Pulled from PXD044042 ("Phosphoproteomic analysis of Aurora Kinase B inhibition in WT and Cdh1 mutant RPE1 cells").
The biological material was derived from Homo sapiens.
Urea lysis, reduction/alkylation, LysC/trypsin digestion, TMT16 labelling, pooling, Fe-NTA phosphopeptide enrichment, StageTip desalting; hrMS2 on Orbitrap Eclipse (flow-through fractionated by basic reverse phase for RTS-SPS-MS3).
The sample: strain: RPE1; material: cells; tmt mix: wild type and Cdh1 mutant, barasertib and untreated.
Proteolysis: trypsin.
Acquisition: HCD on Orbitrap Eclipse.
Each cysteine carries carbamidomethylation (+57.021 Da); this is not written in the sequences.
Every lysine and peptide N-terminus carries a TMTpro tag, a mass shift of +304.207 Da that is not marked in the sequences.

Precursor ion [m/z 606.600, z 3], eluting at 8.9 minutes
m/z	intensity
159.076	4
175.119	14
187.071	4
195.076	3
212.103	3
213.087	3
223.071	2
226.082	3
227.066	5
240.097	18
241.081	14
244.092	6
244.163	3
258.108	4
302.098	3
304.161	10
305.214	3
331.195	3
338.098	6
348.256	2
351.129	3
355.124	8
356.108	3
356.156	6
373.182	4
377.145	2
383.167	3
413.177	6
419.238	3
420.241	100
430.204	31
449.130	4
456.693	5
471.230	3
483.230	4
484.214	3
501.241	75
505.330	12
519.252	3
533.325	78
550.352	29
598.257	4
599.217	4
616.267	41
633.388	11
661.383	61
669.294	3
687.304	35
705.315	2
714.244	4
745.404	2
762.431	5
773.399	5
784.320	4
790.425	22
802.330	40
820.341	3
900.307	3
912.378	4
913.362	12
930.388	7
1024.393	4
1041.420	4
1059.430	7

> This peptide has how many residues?
13 residues long.

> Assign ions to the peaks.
{"internal-DA-CO": 159.076, "y1": 175.119, "internal-DA": 187.071, "internal-QE-H2O": 240.097, "internal-QD": 244.092, "internal-QE": 258.108, "internal-DAD": 302.098, "y2": 304.161, "tag ion": 305.214, "y3-H3PO4": 373.182, "b1": 420.241, "y4-H3PO4": 430.204, "y5-H3PO4": 501.241, "a2": 505.330, "b2": 533.325, "y5": 599.217, "y6-H3PO4": 616.267, "a3": 633.388, "b3": 661.383, "y7-H3PO4": 687.304, "y6": 714.244, "a4": 762.431, "b4-NH3": 773.399, "b4": 790.425, "y8-H3PO4": 802.330, "y8": 900.307, "y9-H3PO4": 930.388, "y10-H3PO4": 1059.430}

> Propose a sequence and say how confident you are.
DLQEQDADAGS[Phospho]ER (99%)

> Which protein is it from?
Putative ATP-dependent RNA helicase DHX57 (DHX57, Q6P158), residues 117 to 129.